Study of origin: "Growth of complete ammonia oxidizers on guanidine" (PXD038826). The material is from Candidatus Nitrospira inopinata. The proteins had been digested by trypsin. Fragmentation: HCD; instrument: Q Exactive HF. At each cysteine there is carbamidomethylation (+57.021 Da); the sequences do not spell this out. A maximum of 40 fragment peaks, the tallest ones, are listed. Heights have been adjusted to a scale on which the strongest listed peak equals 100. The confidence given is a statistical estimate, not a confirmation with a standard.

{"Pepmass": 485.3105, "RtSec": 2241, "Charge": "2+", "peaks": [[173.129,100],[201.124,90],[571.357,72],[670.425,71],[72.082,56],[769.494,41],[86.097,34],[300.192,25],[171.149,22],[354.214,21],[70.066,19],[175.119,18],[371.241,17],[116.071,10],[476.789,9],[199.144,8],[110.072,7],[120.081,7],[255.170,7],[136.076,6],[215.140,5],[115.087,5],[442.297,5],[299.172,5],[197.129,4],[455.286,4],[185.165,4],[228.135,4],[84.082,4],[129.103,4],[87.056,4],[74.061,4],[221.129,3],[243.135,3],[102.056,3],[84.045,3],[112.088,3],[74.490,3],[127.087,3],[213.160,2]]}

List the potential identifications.
SLVVSLPVR - 99%

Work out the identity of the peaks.
173.13 = a(2), 201.12 = b(2), 571.36 = y(5), 670.43 = y(6), 72.08 = V immonium, 769.49 = y(7), 86.10 = L/I immonium, 300.19 = b(3), 171.15 = internal VV-CO, 354.21 = y(3)-NH3, 70.07 = P immonium, 175.12 = y(1), 371.24 = y(3), 199.14 = internal VV, 197.13 = internal PV, 185.17 = internal LV-CO, 112.09 = R-NH3 immonium, 213.16 = internal LV

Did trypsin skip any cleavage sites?
No, none.